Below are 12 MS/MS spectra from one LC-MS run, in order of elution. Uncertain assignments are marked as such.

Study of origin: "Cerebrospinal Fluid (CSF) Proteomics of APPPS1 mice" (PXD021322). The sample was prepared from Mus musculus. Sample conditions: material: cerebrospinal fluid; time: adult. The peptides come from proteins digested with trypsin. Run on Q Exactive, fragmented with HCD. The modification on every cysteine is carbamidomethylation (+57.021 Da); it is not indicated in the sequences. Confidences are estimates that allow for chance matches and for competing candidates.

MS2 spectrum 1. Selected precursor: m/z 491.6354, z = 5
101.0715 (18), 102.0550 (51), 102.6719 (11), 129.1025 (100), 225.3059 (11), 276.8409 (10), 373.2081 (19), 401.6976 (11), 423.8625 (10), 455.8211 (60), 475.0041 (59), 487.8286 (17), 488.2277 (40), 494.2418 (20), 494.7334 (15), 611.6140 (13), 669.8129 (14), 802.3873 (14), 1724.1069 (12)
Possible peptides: no reliable match

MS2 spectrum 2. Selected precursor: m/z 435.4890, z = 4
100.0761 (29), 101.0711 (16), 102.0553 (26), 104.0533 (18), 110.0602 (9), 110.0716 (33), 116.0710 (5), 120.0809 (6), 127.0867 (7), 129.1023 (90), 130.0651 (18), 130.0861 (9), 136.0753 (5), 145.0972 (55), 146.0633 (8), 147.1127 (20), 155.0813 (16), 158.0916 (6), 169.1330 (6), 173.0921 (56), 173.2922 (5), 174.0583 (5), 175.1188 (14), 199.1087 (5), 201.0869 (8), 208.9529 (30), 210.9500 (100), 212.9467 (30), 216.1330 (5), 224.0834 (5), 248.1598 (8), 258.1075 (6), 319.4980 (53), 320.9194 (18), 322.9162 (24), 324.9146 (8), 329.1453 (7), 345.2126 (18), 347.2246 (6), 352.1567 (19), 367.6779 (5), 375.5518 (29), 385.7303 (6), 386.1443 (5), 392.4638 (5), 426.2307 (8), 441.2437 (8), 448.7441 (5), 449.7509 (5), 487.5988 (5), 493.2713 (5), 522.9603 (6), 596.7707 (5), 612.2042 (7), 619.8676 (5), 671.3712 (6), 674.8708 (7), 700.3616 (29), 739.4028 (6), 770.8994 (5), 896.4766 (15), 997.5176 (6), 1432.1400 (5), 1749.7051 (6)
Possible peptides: no reliable match

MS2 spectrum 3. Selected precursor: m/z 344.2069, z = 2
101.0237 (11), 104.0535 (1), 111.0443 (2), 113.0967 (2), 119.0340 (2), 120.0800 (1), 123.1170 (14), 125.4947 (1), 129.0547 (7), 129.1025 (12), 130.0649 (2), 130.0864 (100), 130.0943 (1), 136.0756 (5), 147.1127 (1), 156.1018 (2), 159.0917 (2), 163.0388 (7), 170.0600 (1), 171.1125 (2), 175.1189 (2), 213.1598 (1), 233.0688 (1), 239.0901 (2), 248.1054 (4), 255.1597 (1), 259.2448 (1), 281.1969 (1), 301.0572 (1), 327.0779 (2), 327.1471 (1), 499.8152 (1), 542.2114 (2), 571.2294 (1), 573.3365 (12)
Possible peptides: no peptide assigned

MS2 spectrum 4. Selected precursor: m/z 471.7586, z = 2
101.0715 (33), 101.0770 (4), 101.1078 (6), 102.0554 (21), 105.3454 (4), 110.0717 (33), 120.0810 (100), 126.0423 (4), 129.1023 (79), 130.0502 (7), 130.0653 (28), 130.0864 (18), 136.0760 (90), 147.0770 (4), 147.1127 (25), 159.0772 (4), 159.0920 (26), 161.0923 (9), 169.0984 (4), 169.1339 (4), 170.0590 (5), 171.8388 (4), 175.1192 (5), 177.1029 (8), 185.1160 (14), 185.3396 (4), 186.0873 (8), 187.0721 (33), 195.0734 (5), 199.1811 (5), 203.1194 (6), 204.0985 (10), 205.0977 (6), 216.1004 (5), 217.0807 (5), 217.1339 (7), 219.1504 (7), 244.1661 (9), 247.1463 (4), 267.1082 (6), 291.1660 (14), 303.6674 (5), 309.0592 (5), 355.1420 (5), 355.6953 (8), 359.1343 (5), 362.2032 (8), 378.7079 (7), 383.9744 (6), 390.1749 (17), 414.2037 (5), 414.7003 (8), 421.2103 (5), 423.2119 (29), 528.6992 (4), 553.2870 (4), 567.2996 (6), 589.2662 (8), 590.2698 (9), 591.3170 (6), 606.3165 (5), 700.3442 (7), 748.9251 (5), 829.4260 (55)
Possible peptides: unknown

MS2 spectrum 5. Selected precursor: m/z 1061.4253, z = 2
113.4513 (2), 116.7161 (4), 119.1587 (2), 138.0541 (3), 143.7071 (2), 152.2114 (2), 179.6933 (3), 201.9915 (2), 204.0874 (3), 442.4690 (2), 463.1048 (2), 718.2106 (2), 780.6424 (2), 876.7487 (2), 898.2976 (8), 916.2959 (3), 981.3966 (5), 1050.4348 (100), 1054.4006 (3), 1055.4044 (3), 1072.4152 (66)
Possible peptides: unidentified

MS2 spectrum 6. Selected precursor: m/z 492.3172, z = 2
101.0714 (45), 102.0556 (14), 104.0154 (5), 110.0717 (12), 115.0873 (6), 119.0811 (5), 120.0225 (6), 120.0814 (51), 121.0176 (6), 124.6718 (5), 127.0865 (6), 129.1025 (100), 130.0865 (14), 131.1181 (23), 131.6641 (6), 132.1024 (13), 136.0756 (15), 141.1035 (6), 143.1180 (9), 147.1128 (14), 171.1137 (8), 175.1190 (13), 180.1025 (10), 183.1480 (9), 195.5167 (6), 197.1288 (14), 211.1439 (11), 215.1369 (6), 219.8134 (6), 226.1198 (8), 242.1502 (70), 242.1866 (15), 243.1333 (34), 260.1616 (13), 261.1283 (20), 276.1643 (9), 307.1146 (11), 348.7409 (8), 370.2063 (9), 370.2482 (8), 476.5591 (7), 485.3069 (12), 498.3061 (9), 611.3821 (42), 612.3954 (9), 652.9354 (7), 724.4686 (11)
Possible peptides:
  LKQIGALQL (confidence 0.80)
  something else (confidence 0.20)
Fragment annotation:
101.0714 45 Imm-Q
102.0556 14 ?
104.0154 5 ?
110.0717 12 ?
115.0873 6 ?
119.0811 5 ?
120.0225 6 ?
120.0814 51 ?
121.0176 6 ?
124.6718 5 ?
127.0865 6 ?
129.1025 100 ?
130.0865 14 ?
131.1181 23 ?
131.6641 6 ?
132.1024 13 y1
136.0756 15 ?
141.1035 6 ?
143.1180 9 ?
147.1128 14 ?
171.1137 8 ?
175.1190 13 ?
180.1025 10 ?
183.1480 9 ?
195.5167 6 ?
197.1288 14 ?
211.1439 11 ?
215.1369 6 ?
219.8134 6 ?
226.1198 8 ?
242.1502 70 y2-H2O
242.1866 15 b2
243.1333 34 y2-NH3
260.1616 13 y2
261.1283 20 ?
276.1643 9 ?
307.1146 11 ?
348.7409 8 ?
370.2063 9 ?
370.2482 8 b3
476.5591 7 ?
485.3069 12 ?
498.3061 9 ?
611.3821 42 b6
612.3954 9 ?
652.9354 7 ?
724.4686 11 b7

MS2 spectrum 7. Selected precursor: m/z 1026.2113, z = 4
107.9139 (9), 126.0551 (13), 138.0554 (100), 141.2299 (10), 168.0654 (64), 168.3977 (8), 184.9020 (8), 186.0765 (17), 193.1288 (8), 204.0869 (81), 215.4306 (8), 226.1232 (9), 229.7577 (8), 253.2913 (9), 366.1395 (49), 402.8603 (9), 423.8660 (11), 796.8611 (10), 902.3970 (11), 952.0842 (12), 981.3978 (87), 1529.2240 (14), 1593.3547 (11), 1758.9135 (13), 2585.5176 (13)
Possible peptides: none found

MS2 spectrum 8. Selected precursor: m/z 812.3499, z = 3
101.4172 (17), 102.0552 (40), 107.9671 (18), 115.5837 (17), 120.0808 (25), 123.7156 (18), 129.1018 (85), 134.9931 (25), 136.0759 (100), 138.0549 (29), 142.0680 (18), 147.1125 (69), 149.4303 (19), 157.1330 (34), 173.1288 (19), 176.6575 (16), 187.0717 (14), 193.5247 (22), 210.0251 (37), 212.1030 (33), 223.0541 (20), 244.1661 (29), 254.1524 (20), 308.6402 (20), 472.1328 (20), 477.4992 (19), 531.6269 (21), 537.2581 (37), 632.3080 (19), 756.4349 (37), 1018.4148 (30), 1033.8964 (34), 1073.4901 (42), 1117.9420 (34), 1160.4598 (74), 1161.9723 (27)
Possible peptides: not identified

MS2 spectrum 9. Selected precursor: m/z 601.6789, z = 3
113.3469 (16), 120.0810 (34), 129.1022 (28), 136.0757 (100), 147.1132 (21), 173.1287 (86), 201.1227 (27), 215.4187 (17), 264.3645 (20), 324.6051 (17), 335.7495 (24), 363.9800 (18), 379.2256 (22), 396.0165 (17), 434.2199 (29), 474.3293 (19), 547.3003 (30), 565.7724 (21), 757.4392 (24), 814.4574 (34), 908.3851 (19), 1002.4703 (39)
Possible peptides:
  VKDLYSGLIGPLIVCR (confidence 0.90)
Modified residues: only the fixed ones; Calculated monoisotopic mass: 1802.0124 Da; Source protein: Ceruloplasmin (Cp, Q61147)
Fragment annotation:
113.3469 16 ?
120.0810 34 ?
129.1022 28 ?
136.0757 100 Imm-Y
147.1132 21 ?
173.1287 86 ?
201.1227 27 ?
215.4187 17 ?
264.3645 20 ?
324.6051 17 ?
335.7495 24 ?
363.9800 18 ?
379.2256 22 y6^2
396.0165 17 ?
434.2199 29 y3
474.3293 19 ?
547.3003 30 y4
565.7724 21 ?
757.4392 24 y6
814.4574 34 y7
908.3851 19 ?
1002.4703 39 ?

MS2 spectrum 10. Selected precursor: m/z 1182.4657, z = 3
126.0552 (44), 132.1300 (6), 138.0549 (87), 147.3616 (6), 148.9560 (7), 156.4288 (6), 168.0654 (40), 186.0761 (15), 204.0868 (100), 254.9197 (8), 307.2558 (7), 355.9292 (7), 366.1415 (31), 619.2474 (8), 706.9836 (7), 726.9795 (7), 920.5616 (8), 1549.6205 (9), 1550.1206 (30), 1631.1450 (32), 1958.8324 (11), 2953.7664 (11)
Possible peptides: unknown

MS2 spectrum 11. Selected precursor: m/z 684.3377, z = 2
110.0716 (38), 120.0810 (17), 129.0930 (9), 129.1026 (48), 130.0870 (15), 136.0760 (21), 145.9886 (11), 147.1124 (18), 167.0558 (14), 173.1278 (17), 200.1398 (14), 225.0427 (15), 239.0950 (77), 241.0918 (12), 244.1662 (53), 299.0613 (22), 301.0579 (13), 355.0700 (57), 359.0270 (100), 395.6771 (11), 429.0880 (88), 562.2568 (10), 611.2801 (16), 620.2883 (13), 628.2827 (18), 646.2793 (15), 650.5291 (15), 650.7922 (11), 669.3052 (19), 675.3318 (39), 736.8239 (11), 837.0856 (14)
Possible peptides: none found

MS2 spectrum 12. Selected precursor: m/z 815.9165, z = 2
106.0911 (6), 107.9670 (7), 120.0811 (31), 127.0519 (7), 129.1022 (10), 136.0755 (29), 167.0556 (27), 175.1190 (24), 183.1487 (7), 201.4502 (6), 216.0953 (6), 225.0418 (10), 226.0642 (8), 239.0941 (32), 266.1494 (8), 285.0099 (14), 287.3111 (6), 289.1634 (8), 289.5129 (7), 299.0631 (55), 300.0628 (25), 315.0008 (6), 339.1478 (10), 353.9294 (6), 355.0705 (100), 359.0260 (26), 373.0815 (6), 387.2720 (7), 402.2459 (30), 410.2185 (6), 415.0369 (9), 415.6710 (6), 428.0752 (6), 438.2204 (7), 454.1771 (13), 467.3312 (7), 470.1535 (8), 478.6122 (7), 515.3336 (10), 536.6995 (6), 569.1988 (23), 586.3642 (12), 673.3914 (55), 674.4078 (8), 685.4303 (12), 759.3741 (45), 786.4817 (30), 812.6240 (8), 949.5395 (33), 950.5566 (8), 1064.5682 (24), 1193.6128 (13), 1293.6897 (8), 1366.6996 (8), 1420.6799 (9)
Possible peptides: unassigned